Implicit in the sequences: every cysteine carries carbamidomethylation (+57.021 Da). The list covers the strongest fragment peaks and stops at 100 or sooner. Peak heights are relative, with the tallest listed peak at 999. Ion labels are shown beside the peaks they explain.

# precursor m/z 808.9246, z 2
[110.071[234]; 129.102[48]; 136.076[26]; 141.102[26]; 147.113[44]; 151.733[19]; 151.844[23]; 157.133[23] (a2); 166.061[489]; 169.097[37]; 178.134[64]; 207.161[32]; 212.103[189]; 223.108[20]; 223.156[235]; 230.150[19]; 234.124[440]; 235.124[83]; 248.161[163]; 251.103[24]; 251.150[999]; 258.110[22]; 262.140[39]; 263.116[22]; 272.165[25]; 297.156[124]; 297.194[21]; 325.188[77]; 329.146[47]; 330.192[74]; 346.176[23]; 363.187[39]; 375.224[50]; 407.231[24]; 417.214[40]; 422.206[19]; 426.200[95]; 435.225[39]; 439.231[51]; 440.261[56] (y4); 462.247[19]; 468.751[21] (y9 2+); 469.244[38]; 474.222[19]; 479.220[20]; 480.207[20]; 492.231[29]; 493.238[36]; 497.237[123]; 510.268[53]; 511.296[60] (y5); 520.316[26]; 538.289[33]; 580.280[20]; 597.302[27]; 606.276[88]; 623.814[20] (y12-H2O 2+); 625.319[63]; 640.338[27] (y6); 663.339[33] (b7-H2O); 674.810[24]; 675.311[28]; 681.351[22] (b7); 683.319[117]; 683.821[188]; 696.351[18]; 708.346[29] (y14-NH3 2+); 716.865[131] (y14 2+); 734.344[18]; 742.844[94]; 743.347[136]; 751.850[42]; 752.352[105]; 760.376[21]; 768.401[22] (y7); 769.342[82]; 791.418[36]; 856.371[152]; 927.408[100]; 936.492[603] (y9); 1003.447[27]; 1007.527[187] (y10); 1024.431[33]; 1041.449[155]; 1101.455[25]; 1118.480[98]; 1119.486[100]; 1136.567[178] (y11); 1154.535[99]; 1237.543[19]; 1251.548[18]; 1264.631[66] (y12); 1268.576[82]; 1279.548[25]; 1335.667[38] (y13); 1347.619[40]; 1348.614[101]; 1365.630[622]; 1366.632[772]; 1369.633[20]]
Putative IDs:
- LAPAQEAPAQEAPAPR	confident, 99%
Modifications: none | Elemental formula: C70H113N21O23 | Monoisotopic mass: 1615.8318 Da | Precursor error: +1.7 ppm | Intensity explained: 16% | Cleavages seen: 10 of 15 | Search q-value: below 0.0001 | From protein: Conserved protein (Rv2510c, I6Y0X6) | Protein's organism: Mycobacterium tuberculosis | Order not fixed by the main ion series: L1-A2, P8-A9, P13-R16
Likely also present: IHPNINASYNEDTK, charge 2, m/z 808.39; its peaks: y1 147.113, y2 248.161, b2 251.150, y3 363.187, b4 462.247, y4 492.231, y5 606.276, y6 769.342, y7 856.371, y8 927.408, y9 1041.449, y10 1154.535, y11 1268.576, y12 1365.630

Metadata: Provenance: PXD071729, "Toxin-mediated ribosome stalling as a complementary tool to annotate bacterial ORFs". Sample origin: Mycobacterium tuberculosis H37Rv. Protease: trypsin. Data were collected on Orbitrap Eclipse.